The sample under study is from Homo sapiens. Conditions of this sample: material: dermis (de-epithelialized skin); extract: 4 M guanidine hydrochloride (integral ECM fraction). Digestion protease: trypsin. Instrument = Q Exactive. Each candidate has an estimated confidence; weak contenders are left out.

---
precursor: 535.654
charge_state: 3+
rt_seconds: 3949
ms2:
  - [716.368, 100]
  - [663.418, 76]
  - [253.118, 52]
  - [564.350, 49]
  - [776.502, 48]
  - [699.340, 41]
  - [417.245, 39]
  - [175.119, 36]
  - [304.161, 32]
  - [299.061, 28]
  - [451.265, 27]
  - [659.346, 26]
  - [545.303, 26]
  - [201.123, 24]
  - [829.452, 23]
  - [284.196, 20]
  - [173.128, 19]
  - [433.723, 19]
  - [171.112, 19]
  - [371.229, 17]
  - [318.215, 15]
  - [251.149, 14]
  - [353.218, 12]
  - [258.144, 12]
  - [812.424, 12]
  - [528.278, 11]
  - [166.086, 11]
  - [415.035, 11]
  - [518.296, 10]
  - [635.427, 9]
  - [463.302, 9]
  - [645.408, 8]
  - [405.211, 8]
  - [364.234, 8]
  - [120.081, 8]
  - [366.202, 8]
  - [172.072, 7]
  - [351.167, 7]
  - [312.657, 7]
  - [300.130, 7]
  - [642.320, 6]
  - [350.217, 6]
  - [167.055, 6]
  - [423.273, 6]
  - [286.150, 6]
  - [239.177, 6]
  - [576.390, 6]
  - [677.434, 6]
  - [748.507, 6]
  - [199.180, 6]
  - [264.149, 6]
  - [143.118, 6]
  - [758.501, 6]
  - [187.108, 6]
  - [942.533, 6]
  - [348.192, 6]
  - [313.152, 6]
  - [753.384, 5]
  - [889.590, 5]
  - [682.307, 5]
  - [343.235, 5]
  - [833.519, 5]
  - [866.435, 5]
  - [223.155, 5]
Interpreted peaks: LG-CO internal at 143.118, LG internal at 171.112, GN internal at 172.072, a2 at 173.128, y1 at 175.119, b2 at 201.123, LH-CO internal at 223.155, LH internal at 251.149, y4-H2O²⁺ at 264.149, LLG internal at 284.196, y2-H2O at 286.150, GNQ internal at 300.130, y2 at 304.161, HLV internal at 350.217, LLH internal at 364.234, y3 at 417.245, a4 at 423.273, b4 at 451.265, LHLV internal at 463.302, y4-NH3 at 528.278, y4 at 545.303, b5 at 564.350, a6 at 635.427, y5-NH3 at 642.320, b6-H2O at 645.408, y5 at 659.346, b6 at 663.418, y6-NH3 at 699.340, y6 at 716.368, a7 at 748.507, b7 at 776.502, y7-NH3 at 812.424, y7 at 829.452, b8 at 889.590, y8 at 942.533
Possible identities:
1. SLLHLVLLGNQIER: very high
PTMs: none
Bonds covered: 11 of 13
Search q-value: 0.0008
From protein: Extracellular matrix protein 2 (ECM2, O94769)
Species: Homo sapiens